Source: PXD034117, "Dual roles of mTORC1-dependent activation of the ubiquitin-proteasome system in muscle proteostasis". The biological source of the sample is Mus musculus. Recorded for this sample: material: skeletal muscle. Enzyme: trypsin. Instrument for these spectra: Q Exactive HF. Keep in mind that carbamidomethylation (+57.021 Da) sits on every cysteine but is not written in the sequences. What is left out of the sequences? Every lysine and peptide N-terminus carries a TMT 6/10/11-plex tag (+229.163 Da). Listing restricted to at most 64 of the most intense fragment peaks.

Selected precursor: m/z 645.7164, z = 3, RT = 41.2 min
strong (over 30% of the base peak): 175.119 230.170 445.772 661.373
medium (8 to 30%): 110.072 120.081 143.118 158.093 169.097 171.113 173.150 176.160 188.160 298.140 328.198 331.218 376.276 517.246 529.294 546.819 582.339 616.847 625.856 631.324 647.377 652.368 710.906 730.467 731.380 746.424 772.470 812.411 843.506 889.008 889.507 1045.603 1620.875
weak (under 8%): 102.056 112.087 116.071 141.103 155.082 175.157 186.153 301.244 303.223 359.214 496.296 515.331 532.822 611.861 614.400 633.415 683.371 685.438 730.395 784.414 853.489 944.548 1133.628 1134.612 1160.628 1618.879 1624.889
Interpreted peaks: R-NH3 immonium at 112.087, y1-NH3 at 158.093, y1 at 175.119, tag ion at 230.170, a1 at 303.223, y3-NH3 at 328.198, b1 at 331.218, b4 2+ at 445.772, b5 2+ at 496.296, y5 at 515.331, b6 2+ at 546.819, b7 2+ at 582.339, y6 at 614.400, b8-H2O 2+ at 616.847, b8 2+ at 625.856, b9-H2O 2+ at 652.368, b9 2+ at 661.373, y7 at 685.438, b10 2+ at 710.906, b11 2+ at 746.424, y8 at 772.470, y9 at 843.506, y10 at 944.548, y11 at 1045.603, y12 at 1160.628
Likeliest peptide: TSKDTTASAVAVGLR (99%)
Modified residues: only the fixed ones | Chemical formula: C77[13C]8H149N21[15N]2O27 | Calculated monoisotopic mass: 1934.1202 Da | Matched intensity: 52% | Source protein: Trifunctional enzyme subunit alpha, mitochondrial (Hadha, Q8BMS1) | Residues: 517-531 | Species: Mus musculus | Observed mass: 1934.127 Da